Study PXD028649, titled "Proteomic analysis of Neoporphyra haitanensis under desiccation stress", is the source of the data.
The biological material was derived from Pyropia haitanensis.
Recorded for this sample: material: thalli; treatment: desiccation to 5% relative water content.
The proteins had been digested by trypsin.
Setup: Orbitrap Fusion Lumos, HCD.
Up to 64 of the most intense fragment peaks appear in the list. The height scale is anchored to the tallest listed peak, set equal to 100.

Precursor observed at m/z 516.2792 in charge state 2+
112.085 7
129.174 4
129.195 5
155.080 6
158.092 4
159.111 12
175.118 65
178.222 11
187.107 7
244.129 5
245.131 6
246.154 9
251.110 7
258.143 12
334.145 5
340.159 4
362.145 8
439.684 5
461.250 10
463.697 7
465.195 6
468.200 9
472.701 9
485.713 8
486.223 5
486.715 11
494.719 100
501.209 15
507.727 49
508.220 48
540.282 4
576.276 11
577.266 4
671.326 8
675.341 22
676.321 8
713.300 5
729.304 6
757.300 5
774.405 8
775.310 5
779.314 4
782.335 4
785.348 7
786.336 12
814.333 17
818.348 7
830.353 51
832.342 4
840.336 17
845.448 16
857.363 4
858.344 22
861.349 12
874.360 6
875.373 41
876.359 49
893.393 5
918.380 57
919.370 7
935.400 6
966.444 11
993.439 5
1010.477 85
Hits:
1. SVAVVDGSAAR 99%
Modifications: none; Precursor mass error: +3.0 ppm; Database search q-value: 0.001; Measured neutral mass: 1030.544 Da
What each peak is:
| m/z | ion |
|---|---|
| 112.085 | imm. R-NH3 |
| 158.092 | y1-NH3 |
| 159.111 | a2 |
| 175.118 | y1 |
| 187.107 | b2 |
| 246.154 | y2 |
| 258.143 | b3 |
| 576.276 | y6 |
| 675.341 | y7 |
| 774.405 | y8 |
| 845.448 | y9 |